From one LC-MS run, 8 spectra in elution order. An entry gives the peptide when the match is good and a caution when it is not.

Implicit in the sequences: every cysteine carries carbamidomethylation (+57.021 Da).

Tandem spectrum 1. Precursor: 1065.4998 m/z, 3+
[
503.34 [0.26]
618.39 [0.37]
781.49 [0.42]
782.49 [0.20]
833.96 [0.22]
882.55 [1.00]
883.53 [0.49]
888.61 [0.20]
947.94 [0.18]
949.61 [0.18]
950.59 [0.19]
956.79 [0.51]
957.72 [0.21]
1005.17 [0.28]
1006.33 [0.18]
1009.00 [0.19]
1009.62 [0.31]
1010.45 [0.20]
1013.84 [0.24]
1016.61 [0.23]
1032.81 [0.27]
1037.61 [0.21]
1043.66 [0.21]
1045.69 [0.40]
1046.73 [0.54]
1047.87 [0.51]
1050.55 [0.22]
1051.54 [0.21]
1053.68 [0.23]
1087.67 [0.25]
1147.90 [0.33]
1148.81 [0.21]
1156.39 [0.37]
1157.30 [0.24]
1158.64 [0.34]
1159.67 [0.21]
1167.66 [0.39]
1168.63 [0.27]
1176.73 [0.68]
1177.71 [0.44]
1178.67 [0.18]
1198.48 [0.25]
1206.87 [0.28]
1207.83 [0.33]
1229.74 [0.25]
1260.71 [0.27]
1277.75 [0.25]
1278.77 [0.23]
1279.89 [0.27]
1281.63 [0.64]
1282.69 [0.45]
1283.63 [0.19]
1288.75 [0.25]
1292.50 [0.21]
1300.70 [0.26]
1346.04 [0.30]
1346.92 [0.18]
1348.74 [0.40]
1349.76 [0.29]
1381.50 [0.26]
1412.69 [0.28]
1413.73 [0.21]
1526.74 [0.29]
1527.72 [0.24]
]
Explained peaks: 503.34 = y5+, 618.39 = y6+, 781.49 = y7+, 882.55 = y8+, 1167.66 = y10+, 1281.63 = y11+, 1412.69 = y12+, 1527.72 = y13+, 1009.62 = y18++, 950.59 = b8+, 1176.73 = b10+, 1277.75 = b11+, 1348.74 = b12+, 833.96 = b15++, 1288.75 = b22++, 1050.55 = y9-H2O+, 1260.71 = b11-NH3+, 1005.17 = b18-H2O++, 1279.89 = b22-H2O++, 782.49 = y7+ M+1, 883.53 = y8+ M+1, 1168.63 = y10+ M+1, 1177.71 = b10+ M+1, 1278.77 = b11+ M+1, 1282.69 = y11+ M+1, 1349.76 = b12+ M+1, 1413.73 = y12+ M+1
Assignment: FFNNSPDKLITAGNFN[+0.9840]MNVWTYDAGNNK selected as M+1 30% / FFNNSPDKLITAGNFNMN[+0.9840]VWTYDAGNNK selected as M+1 25% / FFNNSPDKLITAGNFNMNVWTYDAGNNK selected as M+2 10% / FFNNSPDKLITAGN[+0.9840]FNMNVWTYDAGNNK selected as M+1 10%
The extra dalton could be deamidation or an isotope peak.

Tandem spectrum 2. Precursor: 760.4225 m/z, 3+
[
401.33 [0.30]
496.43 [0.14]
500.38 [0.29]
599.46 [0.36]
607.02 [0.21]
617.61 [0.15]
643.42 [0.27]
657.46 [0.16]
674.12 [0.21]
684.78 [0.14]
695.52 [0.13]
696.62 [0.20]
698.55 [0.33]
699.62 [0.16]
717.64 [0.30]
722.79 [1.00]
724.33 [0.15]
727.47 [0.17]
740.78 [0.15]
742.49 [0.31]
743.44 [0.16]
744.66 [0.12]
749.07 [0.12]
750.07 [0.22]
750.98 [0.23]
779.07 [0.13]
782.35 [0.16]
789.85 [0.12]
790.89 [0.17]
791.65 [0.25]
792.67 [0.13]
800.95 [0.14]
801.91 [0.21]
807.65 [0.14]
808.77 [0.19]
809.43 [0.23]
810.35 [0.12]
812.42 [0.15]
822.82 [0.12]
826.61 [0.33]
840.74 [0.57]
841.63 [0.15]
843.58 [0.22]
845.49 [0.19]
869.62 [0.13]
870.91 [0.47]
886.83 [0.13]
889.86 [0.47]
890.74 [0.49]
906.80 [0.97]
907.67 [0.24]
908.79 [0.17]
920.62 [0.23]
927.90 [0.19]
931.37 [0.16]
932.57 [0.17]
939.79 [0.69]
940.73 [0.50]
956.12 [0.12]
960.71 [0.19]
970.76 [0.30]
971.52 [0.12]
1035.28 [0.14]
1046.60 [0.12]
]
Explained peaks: 496.43 = y4+, 643.42 = y5+, 869.62 = y7+, 906.80 = y16++, 970.76 = y17++, 722.79 = y19+++, 807.65 = b7+, 920.62 = b8+, 960.71 = b17++
Assignment: IPQKPGWLFGDVALLFHSPR selected as M+1 65%

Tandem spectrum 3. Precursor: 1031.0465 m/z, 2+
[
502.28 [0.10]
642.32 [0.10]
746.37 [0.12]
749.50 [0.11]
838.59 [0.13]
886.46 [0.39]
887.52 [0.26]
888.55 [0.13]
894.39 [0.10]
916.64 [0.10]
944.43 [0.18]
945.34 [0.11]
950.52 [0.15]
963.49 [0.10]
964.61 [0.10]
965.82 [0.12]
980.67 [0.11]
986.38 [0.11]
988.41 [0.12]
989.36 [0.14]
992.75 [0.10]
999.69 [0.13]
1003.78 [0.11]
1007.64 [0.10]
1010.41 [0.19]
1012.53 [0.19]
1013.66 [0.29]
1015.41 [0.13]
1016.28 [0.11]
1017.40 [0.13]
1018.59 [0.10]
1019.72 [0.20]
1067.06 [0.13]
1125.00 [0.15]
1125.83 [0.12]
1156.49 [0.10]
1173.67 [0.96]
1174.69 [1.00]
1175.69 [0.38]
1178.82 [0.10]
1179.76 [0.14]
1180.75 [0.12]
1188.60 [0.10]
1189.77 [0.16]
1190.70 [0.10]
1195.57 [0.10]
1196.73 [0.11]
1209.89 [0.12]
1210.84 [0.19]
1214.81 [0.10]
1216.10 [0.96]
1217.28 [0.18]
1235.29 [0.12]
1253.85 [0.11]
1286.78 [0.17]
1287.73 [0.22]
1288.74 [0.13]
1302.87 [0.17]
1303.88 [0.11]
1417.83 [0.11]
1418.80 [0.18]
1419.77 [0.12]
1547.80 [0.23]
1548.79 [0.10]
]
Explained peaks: 749.50 = y6+, 963.49 = y8+, 1173.67 = y10+, 1286.78 = y11+, 1417.83 = y12+, 642.32 = b6+, 886.46 = b8+, 1195.57 = b11+, 887.52 = b8+ M+1
Assignment: GDVIKEMLPIVDNFELAR selected as M+2 50% / GDVIKEMLPIVDN[+0.9840]FELAR selected as M+1 35%
The extra dalton could be deamidation or an isotope peak.

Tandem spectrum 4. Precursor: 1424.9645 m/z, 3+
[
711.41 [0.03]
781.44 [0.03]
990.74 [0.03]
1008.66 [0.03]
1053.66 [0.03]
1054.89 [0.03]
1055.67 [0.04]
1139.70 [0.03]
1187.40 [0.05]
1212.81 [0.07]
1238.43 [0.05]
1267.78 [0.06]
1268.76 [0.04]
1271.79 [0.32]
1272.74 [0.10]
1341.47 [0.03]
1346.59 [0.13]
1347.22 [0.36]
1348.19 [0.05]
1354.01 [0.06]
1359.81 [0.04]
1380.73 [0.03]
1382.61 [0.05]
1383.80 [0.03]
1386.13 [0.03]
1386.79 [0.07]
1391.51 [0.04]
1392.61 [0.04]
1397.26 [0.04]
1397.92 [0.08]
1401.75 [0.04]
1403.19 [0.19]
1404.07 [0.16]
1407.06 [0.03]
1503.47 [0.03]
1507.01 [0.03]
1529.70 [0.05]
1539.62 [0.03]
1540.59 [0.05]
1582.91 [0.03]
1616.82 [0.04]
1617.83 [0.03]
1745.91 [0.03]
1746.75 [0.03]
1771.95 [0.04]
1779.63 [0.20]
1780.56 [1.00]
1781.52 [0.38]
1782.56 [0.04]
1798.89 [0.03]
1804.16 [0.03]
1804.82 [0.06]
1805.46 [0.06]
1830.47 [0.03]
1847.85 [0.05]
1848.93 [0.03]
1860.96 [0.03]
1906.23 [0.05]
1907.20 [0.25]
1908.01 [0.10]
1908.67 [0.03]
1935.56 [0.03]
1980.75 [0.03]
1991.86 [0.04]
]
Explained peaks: 781.44 = y6+, 1008.66 = y8+, 1139.70 = y9+, 1267.78 = y10+, 1382.61 = y11+, 1529.70 = y12+, 1616.82 = y13+, 1212.81 = y19++, 1539.62 = y24++, 1860.96 = y30++, 1847.85 = b15+, 1268.76 = y10+ M+1, 1383.80 = y11+ M+1, 1617.83 = y13+ M+1, 1848.93 = b15+ M+1
Assignment: M[+15.9949]QQFLGNNEDKFYTDWEESFESFDQMNLHENLLR selected as M+2 85%

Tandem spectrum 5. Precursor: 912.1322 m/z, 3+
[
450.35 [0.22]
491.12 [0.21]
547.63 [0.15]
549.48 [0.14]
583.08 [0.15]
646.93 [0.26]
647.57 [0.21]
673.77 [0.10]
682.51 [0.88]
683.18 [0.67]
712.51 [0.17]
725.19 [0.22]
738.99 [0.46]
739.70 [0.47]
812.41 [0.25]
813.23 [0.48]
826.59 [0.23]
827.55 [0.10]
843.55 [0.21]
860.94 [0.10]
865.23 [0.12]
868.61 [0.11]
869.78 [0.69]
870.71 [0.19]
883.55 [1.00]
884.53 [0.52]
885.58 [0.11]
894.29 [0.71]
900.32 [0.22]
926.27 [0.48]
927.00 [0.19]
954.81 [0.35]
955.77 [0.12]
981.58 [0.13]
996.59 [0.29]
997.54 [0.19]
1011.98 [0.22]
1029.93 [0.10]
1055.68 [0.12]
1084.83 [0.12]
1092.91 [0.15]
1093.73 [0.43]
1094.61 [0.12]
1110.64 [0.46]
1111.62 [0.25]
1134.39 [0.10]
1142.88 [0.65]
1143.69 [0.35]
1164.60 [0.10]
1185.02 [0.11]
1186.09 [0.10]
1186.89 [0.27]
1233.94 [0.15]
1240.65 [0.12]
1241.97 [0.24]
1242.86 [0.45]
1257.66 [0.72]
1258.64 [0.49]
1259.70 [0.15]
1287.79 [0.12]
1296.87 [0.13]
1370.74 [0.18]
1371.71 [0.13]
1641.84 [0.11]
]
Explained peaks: 450.35 = y4+, 549.48 = y5+, 712.51 = y6+, 826.59 = y7+, 883.55 = y8+, 996.59 = y9+, 1110.64 = y10+, 1257.66 = y11+, 1370.74 = y12+, 1084.83 = y19++, 1185.02 = y21++, 843.55 = b7+, 491.12 = b8++, 547.63 = b9++, 1164.60 = b10+, 583.08 = b10++, 646.93 = b11++, 682.51 = b12++, 738.99 = b13++, 869.78 = b15++, 926.27 = b16++, 954.81 = b17++, 1011.98 = b18++, 1142.88 = b20++, 1240.65 = y11-NH3+, 868.61 = y16-H2O++, 827.55 = y7+ M+1, 884.53 = y8+ M+1, 997.54 = y9+ M+1, 1111.62 = y10+ M+1, 1258.64 = y11+ M+1, 1371.71 = y12+ M+1
Assignment: HIDSIYNHIAQAIFNLGNYVSSTR selected as M+1 90%

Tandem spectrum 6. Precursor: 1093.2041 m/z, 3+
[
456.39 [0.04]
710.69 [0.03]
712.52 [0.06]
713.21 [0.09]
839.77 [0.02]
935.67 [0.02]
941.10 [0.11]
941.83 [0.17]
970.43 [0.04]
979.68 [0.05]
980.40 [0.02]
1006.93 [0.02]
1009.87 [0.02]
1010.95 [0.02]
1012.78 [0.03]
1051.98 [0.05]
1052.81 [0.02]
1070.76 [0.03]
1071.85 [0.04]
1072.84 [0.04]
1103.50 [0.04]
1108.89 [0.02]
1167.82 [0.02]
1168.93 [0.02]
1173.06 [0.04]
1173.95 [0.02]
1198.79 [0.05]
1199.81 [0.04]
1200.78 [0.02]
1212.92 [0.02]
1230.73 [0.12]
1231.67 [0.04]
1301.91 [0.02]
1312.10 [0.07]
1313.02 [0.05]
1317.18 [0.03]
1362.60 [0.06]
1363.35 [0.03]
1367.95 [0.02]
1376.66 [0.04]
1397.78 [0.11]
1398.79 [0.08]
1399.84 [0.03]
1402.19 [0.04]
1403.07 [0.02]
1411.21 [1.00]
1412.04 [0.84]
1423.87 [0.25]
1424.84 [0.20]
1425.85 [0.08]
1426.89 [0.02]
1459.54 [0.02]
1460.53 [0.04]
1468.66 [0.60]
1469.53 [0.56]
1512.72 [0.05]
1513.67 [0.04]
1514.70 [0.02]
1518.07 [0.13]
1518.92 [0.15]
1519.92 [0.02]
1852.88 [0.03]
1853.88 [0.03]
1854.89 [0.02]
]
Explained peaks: 970.43 = y16++, 1051.98 = y17++, 1108.89 = y18++, 1173.06 = y19++, 1230.73 = y20++, 1312.10 = y21++, 1362.60 = y22++, 1411.21 = y23++, 941.10 = y23+++, 1468.66 = y24++, 979.68 = y24+++, 1518.07 = y25++, 456.39 = b5+, 1402.19 = y23-H2O++, 713.21 = y11++ or b13++
Assignment: AGIVDPTYDELYSAELDPKPFEDFFQ[+0.9840]LR selected as M+1 75%

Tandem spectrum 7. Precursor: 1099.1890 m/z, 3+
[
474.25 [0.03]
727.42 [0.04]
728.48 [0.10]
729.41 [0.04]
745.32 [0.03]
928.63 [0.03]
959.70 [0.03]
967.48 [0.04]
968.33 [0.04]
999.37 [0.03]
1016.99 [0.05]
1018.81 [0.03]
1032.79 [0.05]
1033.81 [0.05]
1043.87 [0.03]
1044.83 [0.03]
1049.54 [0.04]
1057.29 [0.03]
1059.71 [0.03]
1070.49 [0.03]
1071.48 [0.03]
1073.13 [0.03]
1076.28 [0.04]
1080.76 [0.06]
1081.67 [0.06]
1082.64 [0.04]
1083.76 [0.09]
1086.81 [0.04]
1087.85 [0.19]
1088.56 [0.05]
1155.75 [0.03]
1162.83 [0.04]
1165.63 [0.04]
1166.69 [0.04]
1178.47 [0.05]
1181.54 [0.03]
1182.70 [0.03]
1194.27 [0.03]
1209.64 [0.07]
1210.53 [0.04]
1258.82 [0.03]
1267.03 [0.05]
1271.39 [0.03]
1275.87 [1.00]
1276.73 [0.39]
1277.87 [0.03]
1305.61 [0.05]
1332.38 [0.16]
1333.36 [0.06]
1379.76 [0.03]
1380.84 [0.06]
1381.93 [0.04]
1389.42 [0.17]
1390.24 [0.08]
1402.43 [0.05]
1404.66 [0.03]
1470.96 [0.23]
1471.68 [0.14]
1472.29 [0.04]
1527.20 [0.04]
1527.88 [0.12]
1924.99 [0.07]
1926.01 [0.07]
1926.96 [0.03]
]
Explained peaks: 474.25 = y4+, 1032.79 = y19++, 1162.83 = y21++, 1275.87 = y23++, 1332.38 = y24++, 1389.42 = y25++, 1470.96 = y26++, 1527.20 = y27++, 745.32 = b6+, 727.42 = b6-H2O+, 728.48 = b6-NH3+, 1083.76 = b9-NH3+, 729.41 = b6-NH3+ M+1
Assignment: QLIYNLPEEMFADAGVMAIEHADFDGIER selected as M+1 90%

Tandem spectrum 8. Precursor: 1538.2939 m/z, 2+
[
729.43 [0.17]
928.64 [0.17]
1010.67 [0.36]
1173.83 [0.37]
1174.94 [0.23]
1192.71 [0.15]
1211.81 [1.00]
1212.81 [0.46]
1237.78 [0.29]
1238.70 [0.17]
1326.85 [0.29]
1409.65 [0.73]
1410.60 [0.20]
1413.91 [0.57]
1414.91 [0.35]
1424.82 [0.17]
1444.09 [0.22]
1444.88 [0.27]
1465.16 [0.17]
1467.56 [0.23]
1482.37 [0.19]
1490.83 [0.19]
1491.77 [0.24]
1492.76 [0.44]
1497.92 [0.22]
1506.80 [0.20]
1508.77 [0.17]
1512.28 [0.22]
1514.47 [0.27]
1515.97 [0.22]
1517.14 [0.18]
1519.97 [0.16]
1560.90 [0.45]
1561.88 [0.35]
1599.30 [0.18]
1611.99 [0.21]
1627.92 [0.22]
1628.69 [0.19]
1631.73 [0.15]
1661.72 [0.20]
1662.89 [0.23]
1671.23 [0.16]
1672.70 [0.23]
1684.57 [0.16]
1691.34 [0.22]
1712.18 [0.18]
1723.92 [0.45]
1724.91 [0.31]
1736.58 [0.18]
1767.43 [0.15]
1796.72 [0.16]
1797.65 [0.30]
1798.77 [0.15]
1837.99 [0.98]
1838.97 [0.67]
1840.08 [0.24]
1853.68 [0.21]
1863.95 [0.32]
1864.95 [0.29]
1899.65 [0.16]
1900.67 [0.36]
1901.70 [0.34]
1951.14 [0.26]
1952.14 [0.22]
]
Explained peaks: 928.64 = y9+, 1211.81 = y12+, 1326.85 = y13+, 1413.91 = y14+, 1560.90 = y15+, 1723.92 = y16+, 1837.99 = y17+, 1951.14 = y18+, 1173.83 = y22++, 1409.65 = y26++, 729.43 = b7+, 1010.67 = b10+, 1237.78 = b12+, 1863.95 = b17+, 1497.92 = b14-NH3+, 1212.81 = y12+ M+1, 1238.70 = b12+ M+1, 1414.91 = y14+ M+1, 1561.88 = y15+ M+1, 1724.91 = y16+ M+1, 1838.97 = y17+ M+1, 1864.95 = b17+ M+1, 1952.14 = y18+ M+1
Assignment: AADPFINPAININYFSDPADLATLVNAVK selected as M+1 55% / AADPFINPAININ[+0.9840]YFSDPADLATLVNAVK 15% / AADPFINPAIN[+0.9840]INYFSDPADLATLVNAVK 15%
The extra dalton could be deamidation or an isotope peak.

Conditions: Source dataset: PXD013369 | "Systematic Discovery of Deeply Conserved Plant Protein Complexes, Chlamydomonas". The specimen is from Chlamydomonas reinhardtii. Experimental condition: run type: fraction series; material: whole cells; fraction: 50. For digestion, trypsin was used. For these spectra the fragmentation method was CID. Fragment masses are of low resolution, good to about 0.5 m/z.